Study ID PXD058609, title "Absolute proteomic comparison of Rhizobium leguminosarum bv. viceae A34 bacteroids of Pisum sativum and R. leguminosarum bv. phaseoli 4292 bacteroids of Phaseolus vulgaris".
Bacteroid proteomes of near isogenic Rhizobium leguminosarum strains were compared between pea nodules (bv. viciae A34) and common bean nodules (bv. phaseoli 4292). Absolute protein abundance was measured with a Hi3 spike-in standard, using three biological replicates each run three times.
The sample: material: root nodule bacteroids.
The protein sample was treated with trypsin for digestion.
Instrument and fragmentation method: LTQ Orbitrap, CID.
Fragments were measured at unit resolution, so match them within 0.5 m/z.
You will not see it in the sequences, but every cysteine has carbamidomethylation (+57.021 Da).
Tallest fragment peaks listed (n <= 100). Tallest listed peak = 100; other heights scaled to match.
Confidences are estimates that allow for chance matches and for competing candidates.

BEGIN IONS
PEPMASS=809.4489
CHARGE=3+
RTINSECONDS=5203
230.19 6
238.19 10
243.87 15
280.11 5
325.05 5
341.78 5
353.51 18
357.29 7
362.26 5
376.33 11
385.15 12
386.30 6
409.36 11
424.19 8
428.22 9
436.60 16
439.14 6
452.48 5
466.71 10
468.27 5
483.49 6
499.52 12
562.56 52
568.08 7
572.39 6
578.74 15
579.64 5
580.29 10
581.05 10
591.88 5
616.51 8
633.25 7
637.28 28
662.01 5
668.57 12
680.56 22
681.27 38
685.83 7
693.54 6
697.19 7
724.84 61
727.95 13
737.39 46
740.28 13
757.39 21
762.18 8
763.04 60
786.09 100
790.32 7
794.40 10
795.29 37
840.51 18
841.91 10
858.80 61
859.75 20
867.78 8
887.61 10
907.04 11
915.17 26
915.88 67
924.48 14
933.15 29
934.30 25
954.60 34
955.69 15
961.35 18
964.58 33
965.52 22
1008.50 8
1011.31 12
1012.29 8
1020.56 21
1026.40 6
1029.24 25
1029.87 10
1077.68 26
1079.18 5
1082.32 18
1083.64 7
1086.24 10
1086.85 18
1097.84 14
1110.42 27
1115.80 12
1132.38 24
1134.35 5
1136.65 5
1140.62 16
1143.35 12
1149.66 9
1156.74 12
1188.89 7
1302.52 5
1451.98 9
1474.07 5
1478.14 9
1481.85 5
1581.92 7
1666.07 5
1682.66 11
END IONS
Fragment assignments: y4 (376.33), y6 (562.56), y9^2+ (466.71), y12^2+ (637.28), y13^2+ (680.56), y14^2+ (737.39), y15^2+ (794.40), y16^2+ (858.80), y17^2+ (915.17), y18^2+ (964.58), y19^2+ (1029.24), y20^2+ (1086.24), y20^3+ (724.84), y21^3+ (762.18), y22^3+ (786.09), b9 (954.60), b17^2+ (933.15), b18^2+ (961.35), b19^2+ (1026.40), b22^2+ (1140.62), y2-H2O (230.19), y14-H2O^2+ (727.95), b3-H2O (238.19), b7-H2O (693.54), b11-H2O (1136.65), y11^2+ or b6-H2O (580.29), b9 isotope (955.69)
Call: AALNEVLKDLSLQVVRDGEGATK (confidence 99%)
Formula: C104H180N30O36
Precursor mass error: +3.0 ppm
Backbone bonds with an ion: 16 of 22
Source protein: Arginine biosynthesis bifunctional protein ArgJ (argJ, A0A8G2MPI9)
Protein positions: 267-289
Organism: Rhizobium leguminosarum
Order not fixed by the main ion series: L12-V14, V15-D17, G20-T22